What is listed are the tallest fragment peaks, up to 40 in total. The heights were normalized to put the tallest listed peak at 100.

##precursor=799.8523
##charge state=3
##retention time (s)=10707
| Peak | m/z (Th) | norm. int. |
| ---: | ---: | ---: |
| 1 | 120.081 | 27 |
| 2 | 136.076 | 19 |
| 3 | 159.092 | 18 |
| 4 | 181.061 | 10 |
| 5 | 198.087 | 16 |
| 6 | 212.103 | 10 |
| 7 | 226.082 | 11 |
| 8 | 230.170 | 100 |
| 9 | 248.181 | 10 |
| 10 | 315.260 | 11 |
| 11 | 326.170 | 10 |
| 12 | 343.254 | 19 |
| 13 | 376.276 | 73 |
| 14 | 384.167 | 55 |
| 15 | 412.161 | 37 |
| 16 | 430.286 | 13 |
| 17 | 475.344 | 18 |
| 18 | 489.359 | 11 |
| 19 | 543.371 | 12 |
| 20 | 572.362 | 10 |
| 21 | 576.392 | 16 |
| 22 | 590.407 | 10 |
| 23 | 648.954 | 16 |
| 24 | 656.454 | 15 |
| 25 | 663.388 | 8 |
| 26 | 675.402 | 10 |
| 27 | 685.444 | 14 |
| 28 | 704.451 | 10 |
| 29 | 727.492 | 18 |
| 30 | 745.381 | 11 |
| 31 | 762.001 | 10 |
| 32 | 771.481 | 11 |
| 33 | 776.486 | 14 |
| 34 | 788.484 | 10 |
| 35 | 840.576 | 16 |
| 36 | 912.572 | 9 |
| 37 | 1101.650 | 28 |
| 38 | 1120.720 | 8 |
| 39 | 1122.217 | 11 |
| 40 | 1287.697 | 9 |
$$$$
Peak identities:
  376.276 y1
  489.359 y2
  590.407 y3
  776.486 y4
  1101.650 y7
  343.254 b1
  430.286 b2
  543.371 b3
  656.454 b4
  727.492 b5
  840.576 b6
  648.954 b8++
  762.001 b10++
  315.260 a1
  326.170 PEV internal
  159.092 imm. W
  230.170 intact tag
Ranking: {"[+229.1629]-LSLLALVK[+229.1629]PEVWTLK[+229.1629]": "99%"}
Mods: a TMT 6/10/11-plex tag on the N-terminus, a TMT 6/10/11-plex tag on K8 and a TMT 6/10/11-plex tag on K15 | Elemental formula: C107[13C]12H200N21[15N]3O26 | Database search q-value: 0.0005 | Protein's organism: Homo sapiens | Observed mass: 2396.535 Da | Residues the ladder does not order: V7-K8, P9-E10

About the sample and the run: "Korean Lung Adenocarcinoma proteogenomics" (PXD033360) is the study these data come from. Sample origin: Homo sapiens. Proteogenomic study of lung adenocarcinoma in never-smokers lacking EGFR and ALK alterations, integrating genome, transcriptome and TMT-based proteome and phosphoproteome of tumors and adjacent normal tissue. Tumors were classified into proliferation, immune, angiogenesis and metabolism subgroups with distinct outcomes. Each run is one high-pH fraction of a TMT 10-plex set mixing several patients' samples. Recorded for this sample: material: lung tissue; clinical group: never-smoker lung adenocarcinoma without EGFR or ALK alteration; extract: tryptic peptides, high-pH reversed-phase fraction, global proteome; fraction: 20. Cleavage enzyme: trypsin. Spectra were acquired by HCD fragmentation; the instrument was Q Exactive.